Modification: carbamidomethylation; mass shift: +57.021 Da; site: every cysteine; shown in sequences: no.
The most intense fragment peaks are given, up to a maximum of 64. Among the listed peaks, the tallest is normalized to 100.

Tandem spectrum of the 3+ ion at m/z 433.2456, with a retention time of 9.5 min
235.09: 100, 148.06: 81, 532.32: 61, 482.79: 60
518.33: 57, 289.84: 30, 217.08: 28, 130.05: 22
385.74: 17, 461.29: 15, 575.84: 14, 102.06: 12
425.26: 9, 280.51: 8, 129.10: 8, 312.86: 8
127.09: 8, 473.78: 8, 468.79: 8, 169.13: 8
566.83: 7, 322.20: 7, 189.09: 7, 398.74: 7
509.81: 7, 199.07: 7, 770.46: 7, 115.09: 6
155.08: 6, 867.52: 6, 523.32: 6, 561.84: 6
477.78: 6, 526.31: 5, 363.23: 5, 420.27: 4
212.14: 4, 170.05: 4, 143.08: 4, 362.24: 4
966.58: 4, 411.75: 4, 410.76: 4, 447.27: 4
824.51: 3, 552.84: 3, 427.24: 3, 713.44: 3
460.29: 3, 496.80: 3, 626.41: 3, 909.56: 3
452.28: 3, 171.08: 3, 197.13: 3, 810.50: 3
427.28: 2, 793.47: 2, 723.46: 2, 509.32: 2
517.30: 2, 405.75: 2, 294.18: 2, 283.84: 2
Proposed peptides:
1. AAKRKASGPPVSE	99%
Calculated mass: 1296.7150 Da; Error: -0.0 ppm; Bond coverage: 9 of 12; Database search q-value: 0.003; Source protein: Histone H1.4 (H1-4, P10412); Organism: Homo sapiens; Precursor neutral mass: 1296.715 Da; Stretches of unproven order: K3-R4, K5-A6
Assigned peaks: 102.06 (imm(E)) | 115.09 (a(2)) | 127.09 (b(3)-H2O++) | 130.05 (y(1)-H2O) | 143.08 (b(2)) | 148.06 (y(1)) | 155.08 (internal-GP) | 169.13 (internal-PV-CO) | 197.13 (internal-PV) | 217.08 (y(2)-H2O) | 235.09 (y(2)) | 294.18 (internal-PPV) | 385.74 (b(8)++) | 425.26 (b(9)-H2O++) | 427.24 (prec-H2O+++) | 427.28 (b(4)) | 473.78 (b(10)-H2O++) | 482.79 (b(10)++) | 523.32 (b(11)-H2O++) | 532.32 (b(11)++) | 566.83 (b(12)-H2O++) | 575.84 (b(12)++) | 626.41 (b(6)) | 713.44 (b(7)) | 770.46 (b(8)) | 867.52 (b(9))

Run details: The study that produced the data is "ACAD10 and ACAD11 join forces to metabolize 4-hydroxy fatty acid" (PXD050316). This sample is of Homo sapiens origin. HA/SBP-tagged ACAD10 affinity-purified from HepG2 lysate with anti-HA or streptavidin beads; S-Trap digestion with trypsin/LysC; nano-LC reversed-phase C18 gradient; Orbitrap Fusion Lumos DDA with HCD, Orbitrap MS1/MS2; Proteome Discoverer Sequest search. Sample details: material: cell lysate affinity pull-down; extract: anti-HA pull-down. Data were collected with HCD fragmentation on Orbitrap Fusion Lumos.